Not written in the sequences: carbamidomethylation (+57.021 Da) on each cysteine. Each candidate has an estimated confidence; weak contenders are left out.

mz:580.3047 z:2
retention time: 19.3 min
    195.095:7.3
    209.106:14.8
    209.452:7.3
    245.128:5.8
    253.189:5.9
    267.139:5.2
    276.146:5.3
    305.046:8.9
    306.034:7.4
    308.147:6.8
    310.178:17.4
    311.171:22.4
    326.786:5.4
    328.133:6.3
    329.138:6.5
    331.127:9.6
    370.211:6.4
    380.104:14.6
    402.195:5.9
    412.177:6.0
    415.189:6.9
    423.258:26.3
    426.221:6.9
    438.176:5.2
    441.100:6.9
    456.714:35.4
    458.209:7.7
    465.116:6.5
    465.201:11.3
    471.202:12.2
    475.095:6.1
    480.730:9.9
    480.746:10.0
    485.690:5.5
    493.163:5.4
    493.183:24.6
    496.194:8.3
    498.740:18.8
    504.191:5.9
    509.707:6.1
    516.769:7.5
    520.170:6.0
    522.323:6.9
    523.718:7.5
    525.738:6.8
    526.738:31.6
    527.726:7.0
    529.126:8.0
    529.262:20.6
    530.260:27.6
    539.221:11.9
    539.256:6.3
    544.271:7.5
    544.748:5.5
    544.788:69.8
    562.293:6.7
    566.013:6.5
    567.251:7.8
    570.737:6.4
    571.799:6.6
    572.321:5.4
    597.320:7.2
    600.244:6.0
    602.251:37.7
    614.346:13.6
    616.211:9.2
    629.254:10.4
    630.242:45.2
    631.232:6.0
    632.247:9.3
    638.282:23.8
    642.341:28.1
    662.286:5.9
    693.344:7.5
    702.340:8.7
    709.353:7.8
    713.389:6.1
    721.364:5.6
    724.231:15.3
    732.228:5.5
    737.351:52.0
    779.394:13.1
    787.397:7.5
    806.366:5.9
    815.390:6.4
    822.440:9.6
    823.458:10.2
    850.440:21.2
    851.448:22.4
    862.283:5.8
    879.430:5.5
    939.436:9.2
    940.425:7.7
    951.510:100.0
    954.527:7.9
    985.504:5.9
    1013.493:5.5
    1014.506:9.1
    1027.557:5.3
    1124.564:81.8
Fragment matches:
y2	310.18
y3	423.26
y4	522.32
y7	823.46
y9	951.51
y10^2	544.79
b2	209.11
b6	539.22
b7	638.28
b8	737.35
b9	850.44
b10	1013.49
a9	822.44
a10	985.50
prec-17^2	571.80
b9+i	851.45
Best candidate: AHGASDVVLYK [0.99]
Matched intensity: 31%
Bonds covered: 8 of 10
Protein: Phenylalanine--tRNA ligase beta subunit (FARSB, A0AAA9SPL5)
Location: 54-64
Protein's organism: Bos taurus
Observed mass: 1158.595 Da
Order taken from the database: G3-A4, S5-D6

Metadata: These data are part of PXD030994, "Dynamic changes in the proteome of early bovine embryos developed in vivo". Origin (species): Bos taurus. The study follows proteome changes across preimplantation development of bovine embryos produced in vivo in superovulated, inseminated donor cows. Pools of embryos at successive stages (8-12 cell, morula, compact morula, blastocyst in these runs) were compared by label-free spectral counting, with pairwise comparisons between consecutive stages. Embryo pools lysed, reduced, alkylated and Trypsin/LysC digested with PreOmics iST kit; one embryo-equivalent (~300 ng) on Aurora C18 nanoLC column, 120 min gradient, timsTOF Pro DDA-PASEF; spectral counting quantification. Protease: trypsin. Spectra were acquired on timsTOF Pro.